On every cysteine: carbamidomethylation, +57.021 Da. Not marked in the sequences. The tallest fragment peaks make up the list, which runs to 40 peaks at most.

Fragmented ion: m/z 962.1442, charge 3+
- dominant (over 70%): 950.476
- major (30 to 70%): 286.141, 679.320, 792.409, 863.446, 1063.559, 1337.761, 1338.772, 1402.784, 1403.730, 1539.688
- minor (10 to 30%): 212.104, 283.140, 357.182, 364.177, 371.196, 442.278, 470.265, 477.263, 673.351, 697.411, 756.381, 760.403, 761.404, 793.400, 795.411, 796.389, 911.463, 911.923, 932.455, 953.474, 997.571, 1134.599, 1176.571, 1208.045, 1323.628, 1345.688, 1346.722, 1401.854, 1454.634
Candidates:
1. VADALTNAVAHVDDM[Oxidation]PNALSALSDLHAH	90%
Formula: C122H194N36O43S | Share of listed intensity explained: 56% | Measured neutral mass: 2883.411 Da | Order not fixed by the main ion series: V1-D3, T6-A8, V9-H11, V12-M15, P16-N17, A18-L19, S23-D24, H26-H28
Peak annotations:
m/z 364.177: y3
m/z 477.263: y4
m/z 679.320: y6
m/z 792.409: y7
m/z 863.446: y8
m/z 950.476: y9
m/z 1134.599: y11
m/z 1345.688: y13
m/z 673.351: y13^2
m/z 286.141: b3
m/z 357.182: b4
m/z 470.265: b5
m/z 756.381: b8
m/z 1063.559: b11
m/z 1539.688: b15
m/z 932.455: y9-H2O
m/z 212.104: int. PN
m/z 283.140: int. PNA
m/z 371.196: int. ADAL

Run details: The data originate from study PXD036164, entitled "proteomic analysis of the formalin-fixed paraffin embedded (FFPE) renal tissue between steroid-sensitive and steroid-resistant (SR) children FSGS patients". The sample was prepared from Homo sapiens. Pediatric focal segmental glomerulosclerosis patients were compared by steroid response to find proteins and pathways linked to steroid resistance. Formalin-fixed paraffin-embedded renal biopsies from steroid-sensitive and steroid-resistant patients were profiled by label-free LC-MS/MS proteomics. Sample conditions: material: kidney biopsy, formalin-fixed paraffin-embedded; clinical group: focal segmental glomerulosclerosis (children). The protease used was trypsin. Mass spectrometer Q Exactive HF, fragmentation HCD.